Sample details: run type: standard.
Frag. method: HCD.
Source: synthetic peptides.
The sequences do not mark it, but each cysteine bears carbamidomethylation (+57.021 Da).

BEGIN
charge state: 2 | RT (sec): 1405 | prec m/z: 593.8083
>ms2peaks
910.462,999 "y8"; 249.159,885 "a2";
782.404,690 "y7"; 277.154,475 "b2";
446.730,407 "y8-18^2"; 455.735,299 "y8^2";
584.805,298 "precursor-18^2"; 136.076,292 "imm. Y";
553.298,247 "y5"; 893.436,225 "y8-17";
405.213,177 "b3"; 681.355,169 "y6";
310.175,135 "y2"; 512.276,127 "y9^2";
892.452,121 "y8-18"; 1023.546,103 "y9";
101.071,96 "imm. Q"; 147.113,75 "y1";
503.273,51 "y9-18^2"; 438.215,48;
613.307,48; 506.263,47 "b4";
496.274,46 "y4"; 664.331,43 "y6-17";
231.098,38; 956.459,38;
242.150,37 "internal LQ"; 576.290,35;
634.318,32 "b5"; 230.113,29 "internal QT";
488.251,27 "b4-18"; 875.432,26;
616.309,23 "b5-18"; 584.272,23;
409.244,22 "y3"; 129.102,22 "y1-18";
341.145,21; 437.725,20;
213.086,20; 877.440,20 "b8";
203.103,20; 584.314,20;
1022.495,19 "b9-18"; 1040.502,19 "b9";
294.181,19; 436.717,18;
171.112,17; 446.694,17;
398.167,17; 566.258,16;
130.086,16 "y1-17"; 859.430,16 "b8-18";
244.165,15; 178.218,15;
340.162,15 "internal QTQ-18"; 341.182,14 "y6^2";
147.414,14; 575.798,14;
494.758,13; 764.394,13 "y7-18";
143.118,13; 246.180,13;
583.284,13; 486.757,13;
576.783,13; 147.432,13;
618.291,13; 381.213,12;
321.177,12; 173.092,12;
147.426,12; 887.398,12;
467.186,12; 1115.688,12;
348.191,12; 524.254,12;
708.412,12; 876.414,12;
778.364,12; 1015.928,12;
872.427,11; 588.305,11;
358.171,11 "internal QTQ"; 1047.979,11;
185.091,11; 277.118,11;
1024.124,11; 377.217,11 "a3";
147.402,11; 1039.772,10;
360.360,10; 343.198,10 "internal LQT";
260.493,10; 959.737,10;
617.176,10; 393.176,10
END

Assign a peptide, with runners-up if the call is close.
1. YLQTQGSVYK (99%)

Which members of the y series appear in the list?
y1, y2, y3, y4, y5, y6, y7, y8 and y9.

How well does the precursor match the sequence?
The theoretical value, m/z 593.8088, yields a relative error of -0.8 ppm.

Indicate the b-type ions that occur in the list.
b2, b3, b4, b5, b8 and b9.

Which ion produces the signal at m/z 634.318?
The peak at m/z 634.318 is assigned to b5, which represents the first 5 residues (YLQTQ), charge 1+.